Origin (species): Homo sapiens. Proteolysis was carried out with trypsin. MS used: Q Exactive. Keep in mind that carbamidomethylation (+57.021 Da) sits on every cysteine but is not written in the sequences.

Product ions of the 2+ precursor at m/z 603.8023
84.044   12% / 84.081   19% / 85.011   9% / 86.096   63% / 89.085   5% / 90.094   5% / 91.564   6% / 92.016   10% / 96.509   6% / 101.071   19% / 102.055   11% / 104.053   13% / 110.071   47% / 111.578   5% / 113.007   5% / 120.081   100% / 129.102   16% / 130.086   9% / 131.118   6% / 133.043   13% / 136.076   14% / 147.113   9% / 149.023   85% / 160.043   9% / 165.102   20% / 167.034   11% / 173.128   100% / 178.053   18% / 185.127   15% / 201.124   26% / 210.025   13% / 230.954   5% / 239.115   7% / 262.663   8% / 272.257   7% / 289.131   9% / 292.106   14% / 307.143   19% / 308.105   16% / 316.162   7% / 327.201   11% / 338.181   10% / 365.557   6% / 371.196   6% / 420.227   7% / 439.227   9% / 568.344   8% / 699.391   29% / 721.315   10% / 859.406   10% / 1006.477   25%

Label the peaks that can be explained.
185.127 is y1+, 327.201 is y3+, 568.344 is y5+, 699.391 is y6+, 859.406 is y7+, 1006.477 is y8+, 201.124 is b2+, 173.128 is a2+, 308.105 is internal-FC, 84.044 is imm(Q-NH3), 86.096 is imm(L/I), 101.071 is imm(Q), 104.053 is imm(M), 120.081 is imm(F), 133.043 is imm(C(cam))

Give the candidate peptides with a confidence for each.
TVFCMQLAAR[Label:13C(6)15N(4)]
Conf.: 99%

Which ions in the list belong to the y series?
y1, y3, y5, y6, y7 and y8.

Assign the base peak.
m/z 173.128 is due to a2+, that is, the first 2 residues (TV), charge 1+, minus CO.

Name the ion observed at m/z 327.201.
The ion observed at m/z 327.201 is y3+. It represents the last 3 residues (AAR), charge 1+.